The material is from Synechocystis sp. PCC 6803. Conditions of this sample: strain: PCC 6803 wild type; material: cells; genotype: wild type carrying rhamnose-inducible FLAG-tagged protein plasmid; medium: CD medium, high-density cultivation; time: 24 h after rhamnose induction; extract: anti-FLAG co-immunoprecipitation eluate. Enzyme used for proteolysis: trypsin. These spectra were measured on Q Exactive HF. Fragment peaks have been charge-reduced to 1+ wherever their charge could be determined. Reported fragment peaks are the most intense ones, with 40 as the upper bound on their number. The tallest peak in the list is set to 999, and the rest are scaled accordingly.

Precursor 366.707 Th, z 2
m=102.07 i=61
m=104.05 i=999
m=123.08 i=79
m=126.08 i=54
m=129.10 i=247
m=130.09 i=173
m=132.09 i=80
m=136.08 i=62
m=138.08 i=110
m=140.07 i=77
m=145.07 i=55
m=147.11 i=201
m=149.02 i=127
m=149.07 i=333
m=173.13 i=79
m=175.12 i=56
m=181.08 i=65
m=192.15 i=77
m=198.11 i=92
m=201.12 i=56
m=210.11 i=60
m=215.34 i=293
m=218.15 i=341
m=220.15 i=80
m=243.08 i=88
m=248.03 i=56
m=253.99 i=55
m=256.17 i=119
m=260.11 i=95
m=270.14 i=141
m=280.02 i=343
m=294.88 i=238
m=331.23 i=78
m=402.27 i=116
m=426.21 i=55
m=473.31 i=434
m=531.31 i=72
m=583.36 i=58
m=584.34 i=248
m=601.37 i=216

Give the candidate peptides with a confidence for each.
MQAAIAK, almost certain

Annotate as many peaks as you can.
104.05 is Imm-M, 129.10 is y1-H2O, 130.09 is y1-NH3, 147.11 is y1, 201.12 is y2-NH3, 218.15 is y2, 243.08 is b2-NH3, 256.17 is internal AAI, 260.11 is b2, 331.23 is y3, 402.27 is y4, 473.31 is y5, 584.34 is y6-NH3, 601.37 is y6

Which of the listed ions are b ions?
b2.